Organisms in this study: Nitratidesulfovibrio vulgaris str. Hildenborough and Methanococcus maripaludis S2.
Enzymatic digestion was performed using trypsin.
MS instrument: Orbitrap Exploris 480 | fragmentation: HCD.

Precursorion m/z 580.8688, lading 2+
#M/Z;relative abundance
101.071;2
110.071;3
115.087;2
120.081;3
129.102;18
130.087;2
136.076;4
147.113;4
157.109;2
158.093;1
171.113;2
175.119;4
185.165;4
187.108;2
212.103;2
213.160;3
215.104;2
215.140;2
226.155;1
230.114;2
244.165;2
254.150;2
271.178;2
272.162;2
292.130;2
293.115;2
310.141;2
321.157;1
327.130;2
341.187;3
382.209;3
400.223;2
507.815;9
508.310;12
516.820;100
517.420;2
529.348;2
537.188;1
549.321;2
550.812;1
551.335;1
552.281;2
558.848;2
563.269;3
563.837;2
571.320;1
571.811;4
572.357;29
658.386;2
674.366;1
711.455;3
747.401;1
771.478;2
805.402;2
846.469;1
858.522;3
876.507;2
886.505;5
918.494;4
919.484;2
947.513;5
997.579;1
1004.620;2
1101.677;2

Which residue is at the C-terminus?
It is lysine (K).

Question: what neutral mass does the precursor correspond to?
Subtract 1.00728 from the m/z and multiply the result by 2: 1159.723 Da.

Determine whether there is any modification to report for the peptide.
None.

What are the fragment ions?
101.071 (immonium Q) | 120.081 (immonium F) | 129.102 (y1-H2O) | 130.087 (y1-NH3) | 147.113 (y1) | 507.815 (b8^2) | 572.357 (p-NH3^2) | 711.455 (b6) | 858.522 (b7) | 1004.620 (y8)

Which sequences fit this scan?
- RLQTIVFRK | 0.99
Likely also present: M[Oxidation]KDLEVGVVR, charge 2, m/z 581.32; its peaks: 175.119 (y1) | 529.348 (y5) | 658.386 (y6) | 771.478 (y7) | 886.505 (y8)